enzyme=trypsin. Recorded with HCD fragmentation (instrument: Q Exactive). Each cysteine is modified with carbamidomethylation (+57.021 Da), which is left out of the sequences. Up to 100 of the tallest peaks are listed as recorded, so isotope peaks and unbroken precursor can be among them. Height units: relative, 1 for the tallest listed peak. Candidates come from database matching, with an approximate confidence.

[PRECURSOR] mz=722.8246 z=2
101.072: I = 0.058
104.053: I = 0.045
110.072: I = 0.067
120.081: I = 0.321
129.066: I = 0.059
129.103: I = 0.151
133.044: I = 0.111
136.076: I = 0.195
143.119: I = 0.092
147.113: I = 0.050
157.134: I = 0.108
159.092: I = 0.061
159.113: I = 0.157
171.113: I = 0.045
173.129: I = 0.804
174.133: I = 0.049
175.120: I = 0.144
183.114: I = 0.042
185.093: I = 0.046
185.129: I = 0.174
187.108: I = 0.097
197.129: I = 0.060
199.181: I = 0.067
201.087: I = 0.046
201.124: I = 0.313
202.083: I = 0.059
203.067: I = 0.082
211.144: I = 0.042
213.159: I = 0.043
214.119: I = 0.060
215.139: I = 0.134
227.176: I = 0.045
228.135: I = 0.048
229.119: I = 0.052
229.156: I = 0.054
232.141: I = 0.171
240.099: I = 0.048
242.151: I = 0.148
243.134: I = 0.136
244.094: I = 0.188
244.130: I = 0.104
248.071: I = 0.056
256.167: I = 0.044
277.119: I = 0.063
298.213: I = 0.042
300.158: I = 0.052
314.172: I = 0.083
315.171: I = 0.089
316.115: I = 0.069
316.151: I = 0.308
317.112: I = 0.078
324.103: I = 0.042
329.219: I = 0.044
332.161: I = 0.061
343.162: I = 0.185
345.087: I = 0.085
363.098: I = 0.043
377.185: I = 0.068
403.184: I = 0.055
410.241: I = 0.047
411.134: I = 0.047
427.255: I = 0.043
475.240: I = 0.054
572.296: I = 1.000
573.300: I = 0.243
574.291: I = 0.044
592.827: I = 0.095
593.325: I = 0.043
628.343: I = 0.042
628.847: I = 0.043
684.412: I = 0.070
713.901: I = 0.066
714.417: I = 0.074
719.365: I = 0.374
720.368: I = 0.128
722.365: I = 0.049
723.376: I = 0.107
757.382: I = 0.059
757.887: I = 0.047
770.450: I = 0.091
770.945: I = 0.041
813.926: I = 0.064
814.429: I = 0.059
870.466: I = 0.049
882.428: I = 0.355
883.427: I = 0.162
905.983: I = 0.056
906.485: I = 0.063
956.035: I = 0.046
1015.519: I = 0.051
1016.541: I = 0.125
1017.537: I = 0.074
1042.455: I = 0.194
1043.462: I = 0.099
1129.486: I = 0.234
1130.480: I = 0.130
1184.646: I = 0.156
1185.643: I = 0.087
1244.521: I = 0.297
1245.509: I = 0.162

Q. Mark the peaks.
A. 572.296 y5, 173.129 a2, 719.365 y6, 882.428 y7, 120.081 imm. F, 201.124 b2, 316.151 b3, 1244.521 y10, 573.300 y5 isotope, 1129.486 y9, 136.076 imm. Y, 1042.455 y8, 232.141 y2, 883.427 y7 isotope, 175.120 y1, 1130.480 y9 isotope, 720.368 y6 isotope, 133.044 imm. C(cam), 1043.462 y8 isotope, 345.087 internal DSC-H2O, 203.067 internal DS, 159.092 imm. W, 248.071 internal SC, 403.184 b4, 475.240 y4, 229.119 internal LD, 174.133 a2 isotope, 411.134 internal SCY, 363.098 internal DSC, 324.103 internal CY, 183.114 b2-H2O

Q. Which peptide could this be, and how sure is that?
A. SLDSCYFPGWGR - near certain

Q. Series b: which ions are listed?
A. b2, b3 and b4.

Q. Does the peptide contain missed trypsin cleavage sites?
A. No.

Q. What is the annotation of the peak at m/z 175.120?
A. Assignment for m/z 175.120: y1, i.e. the last residue (R), charge 1+.